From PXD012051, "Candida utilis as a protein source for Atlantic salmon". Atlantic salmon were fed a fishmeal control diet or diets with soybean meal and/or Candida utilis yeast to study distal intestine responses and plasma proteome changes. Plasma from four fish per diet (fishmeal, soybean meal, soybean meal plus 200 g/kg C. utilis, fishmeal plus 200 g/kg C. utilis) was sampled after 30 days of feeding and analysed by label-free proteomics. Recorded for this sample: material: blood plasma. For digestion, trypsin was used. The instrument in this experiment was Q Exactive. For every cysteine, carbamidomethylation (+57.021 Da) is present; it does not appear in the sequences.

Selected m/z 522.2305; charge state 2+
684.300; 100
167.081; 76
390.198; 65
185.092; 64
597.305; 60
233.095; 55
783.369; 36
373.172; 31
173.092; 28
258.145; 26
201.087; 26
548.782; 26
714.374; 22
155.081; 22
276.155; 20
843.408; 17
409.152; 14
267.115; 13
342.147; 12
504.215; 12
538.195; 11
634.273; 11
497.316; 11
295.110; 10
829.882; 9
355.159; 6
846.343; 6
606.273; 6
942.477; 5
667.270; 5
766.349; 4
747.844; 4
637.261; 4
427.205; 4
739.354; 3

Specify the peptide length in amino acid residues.
Number of residues: 8.

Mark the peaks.
233.10 a2
258.15 y2-H2O
267.12 internal-YM-CO
276.16 y2
295.11 internal-YM
342.15 b3-H2O
373.17 y3-NH3
390.20 y3
409.15 internal-YMN
504.22 y4-NH3
538.20 internal-YMNE
667.27 y5-NH3
684.30 y5
766.35 y6-NH3
783.37 y6

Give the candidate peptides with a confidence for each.
EMVYMNEK (high, 95%)
Likely interfering peptide: AEGLPPGVEGCPRPK (3+), giving b2 201.09, y4 497.32, y6 714.37, y7 843.41, y8 942.48